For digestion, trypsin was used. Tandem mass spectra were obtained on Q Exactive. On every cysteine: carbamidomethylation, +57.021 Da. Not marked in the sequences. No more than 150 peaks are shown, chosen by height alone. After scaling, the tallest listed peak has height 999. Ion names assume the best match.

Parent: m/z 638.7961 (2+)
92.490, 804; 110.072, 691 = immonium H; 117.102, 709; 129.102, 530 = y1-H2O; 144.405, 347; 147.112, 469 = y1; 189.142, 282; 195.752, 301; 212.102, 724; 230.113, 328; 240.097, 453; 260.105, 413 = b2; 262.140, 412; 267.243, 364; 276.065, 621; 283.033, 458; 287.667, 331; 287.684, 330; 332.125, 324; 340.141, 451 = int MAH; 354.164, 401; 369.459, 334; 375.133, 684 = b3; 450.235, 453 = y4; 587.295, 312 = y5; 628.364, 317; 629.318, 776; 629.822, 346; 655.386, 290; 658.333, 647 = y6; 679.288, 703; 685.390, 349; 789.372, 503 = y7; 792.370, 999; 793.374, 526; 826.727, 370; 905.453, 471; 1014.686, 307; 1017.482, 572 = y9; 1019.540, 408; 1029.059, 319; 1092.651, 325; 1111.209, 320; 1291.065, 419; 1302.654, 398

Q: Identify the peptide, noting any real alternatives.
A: VCDLMAHMATK
Reliability: 0.99

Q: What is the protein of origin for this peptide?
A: Glyceraldehyde-3-phosphate dehydrogenase (GAPDH, A0A671WJL7), residues 368 to 378.

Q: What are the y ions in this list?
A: y1, y4, y5, y6, y7 and y9.

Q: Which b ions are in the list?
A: b2 and b3.